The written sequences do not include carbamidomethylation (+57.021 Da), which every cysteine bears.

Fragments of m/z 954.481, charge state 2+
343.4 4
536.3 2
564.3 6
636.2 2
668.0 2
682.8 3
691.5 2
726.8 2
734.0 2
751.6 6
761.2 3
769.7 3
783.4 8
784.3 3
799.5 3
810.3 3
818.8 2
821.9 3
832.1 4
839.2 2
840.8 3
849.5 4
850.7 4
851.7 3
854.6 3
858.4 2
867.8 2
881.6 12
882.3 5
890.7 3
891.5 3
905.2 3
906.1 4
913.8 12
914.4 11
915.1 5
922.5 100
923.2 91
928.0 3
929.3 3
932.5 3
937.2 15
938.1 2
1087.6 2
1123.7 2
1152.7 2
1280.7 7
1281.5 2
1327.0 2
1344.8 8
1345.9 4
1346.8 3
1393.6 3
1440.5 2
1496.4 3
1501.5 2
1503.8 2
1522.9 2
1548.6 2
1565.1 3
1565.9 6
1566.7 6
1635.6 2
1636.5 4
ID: HAGNALPFQEFM[+15.9949]IAPVK with a sodium ion in place of a proton (+21.982 Da); the site is not settled, probability 35% / another sequence or form, probability 65%
Neutral mass: 1906.947 Da
Peak assignments: y3 (343.4) | a6 (536.3) | b6 (564.3) | b16++ (881.6) | b10 (1087.6) | y11 (1344.8) | y11 isotope (1345.9) | b14 (1565.9) | b14 isotope (1566.7)

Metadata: organism=Trypanosoma brucei. The study examines whether the Trypanosoma brucei zinc-finger protein UMSBP2 acts as a chromatin remodeler. Proteins binding UMSBP2 were captured from cell lysate on an affinity column carrying UMSBP2, eluted with high salt, separated by SDS-PAGE, and gel bands were identified by LC-MS/MS. Experimental condition: material: cell lysate; treatment: affinity pull-down with TbUMSBP2 bait; extract: high-salt eluate, SDS-PAGE gel band, tryptic digest. The proteins underwent trypsin digestion. Instrument: LTQ Orbitrap (fragmentation by CID). The fragment scans are low resolution (about ±0.5 m/z).